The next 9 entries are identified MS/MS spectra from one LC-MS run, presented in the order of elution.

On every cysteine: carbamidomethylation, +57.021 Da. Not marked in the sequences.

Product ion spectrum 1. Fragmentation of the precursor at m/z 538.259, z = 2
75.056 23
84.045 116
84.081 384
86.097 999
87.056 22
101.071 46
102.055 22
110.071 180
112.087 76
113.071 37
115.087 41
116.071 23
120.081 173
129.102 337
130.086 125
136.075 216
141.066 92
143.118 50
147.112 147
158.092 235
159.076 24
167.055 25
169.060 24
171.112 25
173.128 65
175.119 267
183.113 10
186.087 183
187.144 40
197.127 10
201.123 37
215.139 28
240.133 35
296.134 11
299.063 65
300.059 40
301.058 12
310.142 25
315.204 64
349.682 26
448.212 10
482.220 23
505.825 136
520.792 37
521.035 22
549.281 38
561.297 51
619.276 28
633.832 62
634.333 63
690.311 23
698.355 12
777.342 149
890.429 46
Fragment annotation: 86.097 imm L/I, 87.056 a1, 110.071 imm H, 112.087 imm R-NH3, 120.081 imm F, 141.066 internal SA-H2O, 158.092 a2, 159.076 internal SA, 169.060 b2-NH3, 173.128 internal LS-CO, 175.119 y1, 183.113 internal LS-H2O, 186.087 b2, 201.123 internal LS, 296.134 internal SAH, 310.142 y4++, 482.220 y3, 619.276 y4, 690.311 y5, 777.342 y6, 890.429 y7
Candidates, best first:
1. NALSAHFCR - 0.99
Formula: C45H70N16O13S
Theoretical neutral mass: 1074.5029 Da
Intensity explained: 53%
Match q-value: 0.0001

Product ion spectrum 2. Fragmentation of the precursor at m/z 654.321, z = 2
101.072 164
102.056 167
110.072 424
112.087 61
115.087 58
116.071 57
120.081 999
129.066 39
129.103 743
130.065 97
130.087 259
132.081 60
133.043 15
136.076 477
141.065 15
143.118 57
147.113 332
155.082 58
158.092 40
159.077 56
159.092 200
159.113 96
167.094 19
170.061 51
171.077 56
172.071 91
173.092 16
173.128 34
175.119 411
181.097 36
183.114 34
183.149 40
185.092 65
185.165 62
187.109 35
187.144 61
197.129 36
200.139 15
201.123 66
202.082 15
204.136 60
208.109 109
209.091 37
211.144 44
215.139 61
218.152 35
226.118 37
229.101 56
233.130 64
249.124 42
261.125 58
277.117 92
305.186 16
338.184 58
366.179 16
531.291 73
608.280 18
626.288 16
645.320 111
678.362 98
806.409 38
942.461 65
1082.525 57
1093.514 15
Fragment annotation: 101.072 a1, 102.056 imm E, 112.087 imm R-NH3, 120.081 imm F, 158.092 y1-NH3, 175.119 y1, 208.109 b2-H2O, 209.091 b2-NH3, 226.118 b2, 531.291 y5, 645.320 prec-H2O++, 678.362 y6, 806.409 y7, 1082.525 y9
Candidates, best first:
1. QPFEQFGVAER - 0.98
Formula: C59H86N16O18
Theoretical neutral mass: 1306.6306 Da
Intensity explained: 35%
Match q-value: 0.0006

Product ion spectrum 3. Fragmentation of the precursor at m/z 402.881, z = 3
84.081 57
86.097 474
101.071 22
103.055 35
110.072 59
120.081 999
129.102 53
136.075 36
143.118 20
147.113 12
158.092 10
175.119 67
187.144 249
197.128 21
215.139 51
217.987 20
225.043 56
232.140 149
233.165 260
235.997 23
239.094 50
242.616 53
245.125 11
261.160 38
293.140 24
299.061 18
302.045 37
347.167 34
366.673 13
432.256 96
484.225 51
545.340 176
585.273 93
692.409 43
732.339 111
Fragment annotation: 86.097 imm L/I, 110.072 imm H, 120.081 imm F, 158.092 y1-NH3, 175.119 y1, 187.144 internal LT-CO, 197.128 internal LT-H2O, 215.139 internal LT, 232.140 y2, 233.165 a2, 242.616 y4++, 261.160 b2, 293.140 y5++, 347.167 y3, 366.673 y6++, 484.225 y4, 585.273 y5, 732.339 y6
Candidates, best first:
1. FLTLFTHDGR - 0.99
Formula: C56H83N15O15
Theoretical neutral mass: 1205.6193 Da
Intensity explained: 78%
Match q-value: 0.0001

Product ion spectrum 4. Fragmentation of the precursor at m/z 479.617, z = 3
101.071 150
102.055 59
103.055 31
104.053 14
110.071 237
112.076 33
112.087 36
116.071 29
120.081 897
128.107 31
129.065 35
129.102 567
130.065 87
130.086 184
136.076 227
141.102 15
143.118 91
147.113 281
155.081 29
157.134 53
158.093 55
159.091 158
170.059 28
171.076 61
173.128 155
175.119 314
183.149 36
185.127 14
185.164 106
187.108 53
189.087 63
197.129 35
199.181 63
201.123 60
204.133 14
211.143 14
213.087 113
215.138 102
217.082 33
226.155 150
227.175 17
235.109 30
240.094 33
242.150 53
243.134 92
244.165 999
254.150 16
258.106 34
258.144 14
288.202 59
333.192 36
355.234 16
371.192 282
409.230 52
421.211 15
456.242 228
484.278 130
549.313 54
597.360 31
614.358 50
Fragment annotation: 101.071 imm Q, 102.055 imm E, 129.102 y1-H2O, 130.086 y1-NH3, 147.113 y1, 215.138 a2, 226.155 y2-H2O, 243.134 b2, 244.165 y2, 355.234 internal QLI, 371.192 b3, 456.242 y4, 484.278 b4, 597.360 b5
Candidates, best first:
1. IEQLILATVPDPK - 0.99
Formula: C66H113N15O20
Theoretical neutral mass: 1435.8286 Da
Intensity explained: 47%
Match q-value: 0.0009

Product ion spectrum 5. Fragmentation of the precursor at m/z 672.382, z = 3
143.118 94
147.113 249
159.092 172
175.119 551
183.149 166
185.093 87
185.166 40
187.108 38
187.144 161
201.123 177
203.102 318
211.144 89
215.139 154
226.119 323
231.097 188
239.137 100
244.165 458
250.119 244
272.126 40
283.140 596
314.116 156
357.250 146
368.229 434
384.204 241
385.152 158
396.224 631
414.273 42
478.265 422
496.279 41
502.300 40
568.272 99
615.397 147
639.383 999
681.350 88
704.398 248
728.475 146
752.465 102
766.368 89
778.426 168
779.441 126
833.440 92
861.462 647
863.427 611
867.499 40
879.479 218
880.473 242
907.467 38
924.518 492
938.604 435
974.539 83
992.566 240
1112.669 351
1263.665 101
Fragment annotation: 147.113 y1, 244.165 y2, 272.126 internal VGD, 283.140 internal PQG, 357.250 y3, 368.229 y7-NH3++, 384.204 b3, 396.224 internal IPQG, 414.273 y4, 496.279 internal PPSIT, 639.383 y6, 752.465 y7, 778.426 b7, 861.462 b8-H2O, 867.499 y8, 879.479 b8, 924.518 y9, 974.539 b9-H2O, 992.566 b9, 1263.665 b12
Candidates, best first:
1. VFHPPSITLVGDIPQGLPK - 0.99
Formula: C95H151N23O25
Theoretical neutral mass: 2014.1251 Da
Intensity explained: 48%
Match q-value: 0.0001

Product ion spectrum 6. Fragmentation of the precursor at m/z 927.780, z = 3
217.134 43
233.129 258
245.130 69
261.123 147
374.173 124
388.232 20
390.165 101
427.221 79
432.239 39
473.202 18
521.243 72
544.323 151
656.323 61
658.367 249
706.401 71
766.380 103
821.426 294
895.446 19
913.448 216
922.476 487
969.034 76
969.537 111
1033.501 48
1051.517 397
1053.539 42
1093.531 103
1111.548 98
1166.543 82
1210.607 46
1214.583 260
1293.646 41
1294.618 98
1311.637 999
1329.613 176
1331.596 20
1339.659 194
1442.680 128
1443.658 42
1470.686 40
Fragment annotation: 217.134 internal PF-CO, 233.129 internal YP-CO, 245.130 internal PF, 261.123 internal YP, 374.173 internal PFE, 388.232 y3, 390.165 internal PYE, 427.221 internal PTVE, 521.243 internal PFEF, 544.323 y5, 656.323 y11++, 658.367 y6, 766.380 b6, 821.426 y7, 895.446 b7-H2O, 913.448 b7, 922.476 y8, 1033.501 y9-H2O, 1051.517 y9, 1093.531 b9-H2O, 1111.548 b9, 1210.607 b10, 1214.583 y10, 1294.618 y11-NH3, 1311.637 y11, 1339.659 b11, 1442.680 y12, 1470.686 b12
Candidates, best first:
1. KTYPFEFPTVEMPYETYNGVNVR - 0.99
Formula: C129H185N29O38S
Theoretical neutral mass: 2780.3156 Da
Intensity explained: 87%
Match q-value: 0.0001

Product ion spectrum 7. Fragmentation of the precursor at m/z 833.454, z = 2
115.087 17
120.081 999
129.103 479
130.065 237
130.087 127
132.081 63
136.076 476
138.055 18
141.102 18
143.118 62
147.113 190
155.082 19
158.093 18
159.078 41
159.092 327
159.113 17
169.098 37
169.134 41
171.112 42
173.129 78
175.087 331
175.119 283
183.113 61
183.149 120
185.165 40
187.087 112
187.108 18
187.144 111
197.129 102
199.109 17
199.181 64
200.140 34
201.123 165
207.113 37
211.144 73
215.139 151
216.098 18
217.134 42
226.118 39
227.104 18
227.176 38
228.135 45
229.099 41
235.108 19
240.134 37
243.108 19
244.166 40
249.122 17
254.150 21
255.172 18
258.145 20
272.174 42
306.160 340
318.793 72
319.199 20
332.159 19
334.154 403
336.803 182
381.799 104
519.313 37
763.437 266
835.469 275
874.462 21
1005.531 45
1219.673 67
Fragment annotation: 120.081 imm F, 129.103 y1-H2O, 130.087 y1-NH3, 147.113 y1, 159.092 imm W, 306.160 a2, 319.199 y3, 332.159 internal PFS, 334.154 b2, 519.313 y5, 763.437 y7, 874.462 y8-NH3, 1005.531 y9, 1219.673 y11
Candidates, best first:
1. FWITLNQPFSLATK - 0.99
Formula: C81H120N18O20
Theoretical neutral mass: 1664.8926 Da
Intensity explained: 45%
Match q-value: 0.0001

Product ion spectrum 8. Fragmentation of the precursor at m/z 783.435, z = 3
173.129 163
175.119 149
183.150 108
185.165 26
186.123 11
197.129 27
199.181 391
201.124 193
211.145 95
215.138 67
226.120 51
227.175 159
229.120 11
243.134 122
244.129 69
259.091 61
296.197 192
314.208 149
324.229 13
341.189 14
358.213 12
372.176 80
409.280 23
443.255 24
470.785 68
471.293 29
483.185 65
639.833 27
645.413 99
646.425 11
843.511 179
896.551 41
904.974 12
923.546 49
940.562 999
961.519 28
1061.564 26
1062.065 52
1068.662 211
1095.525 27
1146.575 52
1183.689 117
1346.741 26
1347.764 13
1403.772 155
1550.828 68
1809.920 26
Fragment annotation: 173.129 internal IS-CO, 175.119 y1, 199.181 a2, 201.124 internal IS, 215.138 internal IE-CO, 227.175 b2, 243.134 internal IE, 244.129 internal DK, 296.197 b3-H2O, 314.208 b3, 358.213 internal PFL, 372.176 internal IEE, 409.280 b4-H2O, 470.785 y8++, 483.185 internal FGYD, 645.413 y5, 843.511 y7, 904.974 y15++, 923.546 y8-NH3, 940.562 y8, 961.519 y16++, 1061.564 y18++, 1062.065 y18++ isotope, 1068.662 y9, 1183.689 y10, 1346.741 y11, 1403.772 y12, 1550.828 y13
Candidates, best first:
1. IISIIEEFGYDKPPTPFLIR - 0.99
Formula: C113H174N24O30
Theoretical neutral mass: 2347.2828 Da
Intensity explained: 85%
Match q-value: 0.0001

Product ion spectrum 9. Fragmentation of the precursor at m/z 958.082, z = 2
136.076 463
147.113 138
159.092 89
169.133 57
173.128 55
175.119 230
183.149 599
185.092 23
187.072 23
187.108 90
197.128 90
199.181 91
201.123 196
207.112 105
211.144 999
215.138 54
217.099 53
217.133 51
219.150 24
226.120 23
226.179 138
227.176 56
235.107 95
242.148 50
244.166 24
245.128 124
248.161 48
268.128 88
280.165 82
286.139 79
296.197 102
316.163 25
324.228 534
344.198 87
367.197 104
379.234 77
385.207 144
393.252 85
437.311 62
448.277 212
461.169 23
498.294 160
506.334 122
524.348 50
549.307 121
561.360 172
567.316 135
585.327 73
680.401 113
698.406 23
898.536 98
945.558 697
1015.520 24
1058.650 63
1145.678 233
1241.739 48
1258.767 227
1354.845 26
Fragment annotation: 147.113 y1, 207.112 a2, 217.099 b2-H2O, 235.107 b2, 248.161 y2, 268.128 internal PST-H2O, 286.139 internal PST, 316.163 b3-H2O, 324.228 internal PLI, 385.207 internal SLPS, 437.311 internal PLIL, 448.277 y4, 498.294 internal PSTVI, 524.348 internal PLILS, 561.360 y5, 585.327 internal PSTVIS, 945.558 y9, 1058.650 y10, 1145.678 y11, 1241.739 y12-NH3, 1258.767 y12
Candidates, best first:
1. FSVPLILSLPSTVISLTK - 0.99
Formula: C91H155N19O25
Theoretical neutral mass: 1914.1442 Da
Intensity explained: 41%
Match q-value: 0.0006

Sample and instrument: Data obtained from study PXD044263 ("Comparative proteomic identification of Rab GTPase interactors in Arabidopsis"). The biological source of the sample is Arabidopsis thaliana. The digest was prepared with trypsin. The mass spectrometer used for acquisition was Q Exactive.